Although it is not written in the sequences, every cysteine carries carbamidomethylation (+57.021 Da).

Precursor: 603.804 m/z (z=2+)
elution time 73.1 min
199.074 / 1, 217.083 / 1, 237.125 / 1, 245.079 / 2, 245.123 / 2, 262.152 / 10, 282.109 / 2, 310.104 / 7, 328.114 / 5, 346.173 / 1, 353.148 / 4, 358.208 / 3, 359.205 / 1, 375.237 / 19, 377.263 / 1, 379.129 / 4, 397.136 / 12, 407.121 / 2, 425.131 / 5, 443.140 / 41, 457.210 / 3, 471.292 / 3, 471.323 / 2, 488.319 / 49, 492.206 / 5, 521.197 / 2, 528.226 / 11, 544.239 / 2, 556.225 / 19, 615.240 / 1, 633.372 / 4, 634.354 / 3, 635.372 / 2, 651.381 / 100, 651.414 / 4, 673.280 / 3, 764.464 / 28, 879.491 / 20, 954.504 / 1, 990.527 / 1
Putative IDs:
1) [Gln->pyro-Glu]-QSEDLYLLSR - 0.99
Mods: cyclisation to pyroglutamate on the N-terminus | Theoretical neutral mass: 1205.5928 Da | Bonds covered: 6 of 9 | Protein match: Apolipoprotein M (A0A8D0AUR3) | Position in protein: 138-147 | Precursor neutral mass: 1205.593 Da
Labelled peaks:
  262.152 y2
  375.237 y3
  488.319 y4
  651.381 y5
  764.464 y6
  879.491 y7
  328.114 b3
  443.140 b4
  556.225 b5
  245.123 y2-NH3
  358.208 y3-NH3
  471.292 y4-NH3
  633.372 y5-H2O
  634.354 y5-NH3
  990.527 y8-H2O
  310.104 b3-H2O
  425.131 b4-H2O
  528.226 a5
  217.083 internal SE
  245.079 internal ED

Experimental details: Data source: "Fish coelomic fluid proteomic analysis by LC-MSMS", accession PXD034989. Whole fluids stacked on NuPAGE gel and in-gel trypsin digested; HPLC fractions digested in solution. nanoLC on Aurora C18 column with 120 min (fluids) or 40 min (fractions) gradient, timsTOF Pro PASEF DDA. Enzymatic digestion was performed using trypsin. The instrument was timsTOF Pro.